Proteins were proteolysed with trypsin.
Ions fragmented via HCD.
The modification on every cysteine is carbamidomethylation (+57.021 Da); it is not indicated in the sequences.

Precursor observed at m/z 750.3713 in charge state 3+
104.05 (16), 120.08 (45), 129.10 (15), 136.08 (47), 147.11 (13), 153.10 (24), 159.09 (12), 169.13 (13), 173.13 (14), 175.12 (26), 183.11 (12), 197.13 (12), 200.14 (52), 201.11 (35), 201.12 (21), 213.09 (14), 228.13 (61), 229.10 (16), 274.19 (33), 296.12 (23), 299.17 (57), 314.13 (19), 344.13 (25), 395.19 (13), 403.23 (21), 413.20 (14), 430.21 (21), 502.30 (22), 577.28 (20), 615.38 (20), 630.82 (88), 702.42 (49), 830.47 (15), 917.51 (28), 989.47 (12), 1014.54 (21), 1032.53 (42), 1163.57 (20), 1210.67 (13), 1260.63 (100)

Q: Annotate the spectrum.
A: immonium M at 104.05, immonium F at 120.08, int VP-CO at 169.13, int TV-CO at 173.13, y1 at 175.12, int TV-H2O at 183.11, int VP at 197.13, a2 at 200.14, int PM-CO at 201.11, int TV at 201.12, int PD at 213.09, b2 at 228.13, int PM at 229.10, y2 at 274.19, int PDT-H2O at 296.12, b3 at 299.17, int PDT at 314.13, int PMD at 344.13, y3 at 403.23, int PDTV at 413.20, b4 at 430.21, y4 at 502.30, b5 at 577.28, y5 at 615.38, y11++ at 630.82, y6 at 702.42, y7 at 830.47, y8 at 917.51, b9 at 989.47, y9 at 1032.53, y10 at 1163.57, y11 at 1260.63

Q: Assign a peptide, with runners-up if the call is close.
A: NLAMFPDTVPMDSQSLVEVR
Confidence: 0.99